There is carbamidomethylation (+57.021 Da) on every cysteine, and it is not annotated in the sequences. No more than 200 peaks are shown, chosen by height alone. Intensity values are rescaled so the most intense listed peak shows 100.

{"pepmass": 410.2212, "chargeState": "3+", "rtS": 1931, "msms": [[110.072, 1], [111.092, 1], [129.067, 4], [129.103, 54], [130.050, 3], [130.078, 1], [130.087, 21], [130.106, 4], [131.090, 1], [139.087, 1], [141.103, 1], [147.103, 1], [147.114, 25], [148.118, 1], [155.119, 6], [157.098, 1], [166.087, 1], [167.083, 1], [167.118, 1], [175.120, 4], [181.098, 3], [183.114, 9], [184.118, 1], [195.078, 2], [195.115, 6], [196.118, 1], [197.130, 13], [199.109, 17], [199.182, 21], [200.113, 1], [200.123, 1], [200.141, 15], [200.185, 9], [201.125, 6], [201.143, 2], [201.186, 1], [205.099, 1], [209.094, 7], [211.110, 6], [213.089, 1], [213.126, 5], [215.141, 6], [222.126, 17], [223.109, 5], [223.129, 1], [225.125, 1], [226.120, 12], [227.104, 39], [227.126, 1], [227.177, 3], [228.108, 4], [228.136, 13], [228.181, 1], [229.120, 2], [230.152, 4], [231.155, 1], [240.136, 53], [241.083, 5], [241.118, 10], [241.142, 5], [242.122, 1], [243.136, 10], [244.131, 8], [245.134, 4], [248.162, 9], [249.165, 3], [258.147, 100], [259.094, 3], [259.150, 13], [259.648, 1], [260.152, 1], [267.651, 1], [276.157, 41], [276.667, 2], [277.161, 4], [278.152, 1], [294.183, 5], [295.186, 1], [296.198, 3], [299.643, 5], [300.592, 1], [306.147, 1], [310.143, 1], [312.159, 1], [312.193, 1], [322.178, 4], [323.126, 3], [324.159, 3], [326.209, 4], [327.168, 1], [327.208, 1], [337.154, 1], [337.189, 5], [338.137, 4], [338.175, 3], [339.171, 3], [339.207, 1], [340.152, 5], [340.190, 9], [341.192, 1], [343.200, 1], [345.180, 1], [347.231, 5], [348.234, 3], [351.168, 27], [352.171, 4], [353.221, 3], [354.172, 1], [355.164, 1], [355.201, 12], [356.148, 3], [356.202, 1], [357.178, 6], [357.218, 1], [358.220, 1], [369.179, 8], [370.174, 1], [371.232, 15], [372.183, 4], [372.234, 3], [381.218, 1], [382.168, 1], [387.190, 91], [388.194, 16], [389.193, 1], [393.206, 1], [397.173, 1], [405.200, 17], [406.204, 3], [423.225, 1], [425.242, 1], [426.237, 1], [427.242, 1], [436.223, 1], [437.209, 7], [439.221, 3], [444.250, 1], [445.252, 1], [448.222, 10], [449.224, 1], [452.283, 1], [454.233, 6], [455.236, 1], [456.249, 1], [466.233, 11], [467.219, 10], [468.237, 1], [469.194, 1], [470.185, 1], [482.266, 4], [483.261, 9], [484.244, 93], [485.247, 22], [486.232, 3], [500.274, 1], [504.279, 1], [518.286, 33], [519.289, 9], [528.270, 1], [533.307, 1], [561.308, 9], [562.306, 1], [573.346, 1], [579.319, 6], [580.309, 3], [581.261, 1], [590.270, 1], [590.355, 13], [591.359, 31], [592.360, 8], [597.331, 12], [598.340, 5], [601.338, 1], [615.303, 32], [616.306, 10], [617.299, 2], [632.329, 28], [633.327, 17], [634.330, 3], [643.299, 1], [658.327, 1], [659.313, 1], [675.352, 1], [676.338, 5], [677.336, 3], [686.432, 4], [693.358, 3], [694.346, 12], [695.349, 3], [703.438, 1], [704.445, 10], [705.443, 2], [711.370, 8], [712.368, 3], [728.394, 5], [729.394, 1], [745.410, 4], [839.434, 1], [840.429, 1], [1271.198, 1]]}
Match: KEPEINIEEK
ID confidence: 99%
Molecular formula: C53H89N13O20
Mass error: +5.8 ppm
Matched intensity: 68%
Bonds covered: 8 of 9
Protein match: Protocadherin-20 (PCDH20, Q8N6Y1)
Protein positions: 859-868
Measured neutral mass: 1227.642 Da
Order not fixed by the main ion series: K1-E2
Assignments: y1-18 at 129.103, y1-17 at 130.087, y1-17 M+1 at 131.090, y1 at 147.114, y1 M+1 at 148.118, internal-EP-28 at 199.109, internal-EP-28 M+1 at 200.113, internal-IN-28 at 200.141, internal-IN-28 M+1 at 201.143, internal-EP-18 at 209.094, internal-EI-28 at 215.141, internal-EI-18 at 225.125, internal-EP at 227.104, internal-EP M+1 at 228.108, internal-IN at 228.136, a2 at 230.152, a2 M+1 at 231.155, b2-18 at 240.136, internal-EE-18 at 241.083, b2-17 at 241.118, b2-18 M+1 at 241.142, b2-17 M+1 at 242.122, internal-EI at 243.136, b2 at 258.147, internal-EE at 259.094, b2 M+1 at 259.150, y4^2 at 259.648, b2 M+2 at 260.152, y2 at 276.157, y2 M+1 at 277.161, internal-PEI-18 at 322.178, b3-18 at 337.189, internal-EPE-18 at 338.137, b3-17 at 338.175, internal-EIN-18 at 339.171, internal-PEI at 340.190, internal-PEI M+1 at 341.192, b3 at 355.201, internal-EPE at 356.148, b3 M+1 at 356.202, internal-EIN at 357.178, y3-18 at 387.190, y3-18 M+1 at 388.194, y3 at 405.200, y3 M+1 at 406.204, internal-PEIN at 454.233, internal-PEIN M+1 at 455.236, a4 at 456.249, b4-18 at 466.233, b4-17 at 467.219, b4 at 484.244, b4 M+1 at 485.247, y4-18 at 500.274, y4 at 518.286, y4 M+1 at 519.289, b5-18 at 579.319, b5 at 597.331, y5-17 at 615.303, y5-17 M+1 at 616.306, y5 at 632.329, y5 M+1 at 633.327, y5 M+2 at 634.330, b6-18 at 693.358, b6-17 at 694.346, b6-17 M+1 at 695.349, b6 at 711.370, b6 M+1 at 712.368, y6-17 at 728.394, y6-17 M+1 at 729.394, y6 at 745.410

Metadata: The biological material was derived from Homo sapiens. The proteins had been digested by trypsin. The method of fragmentation was HCD.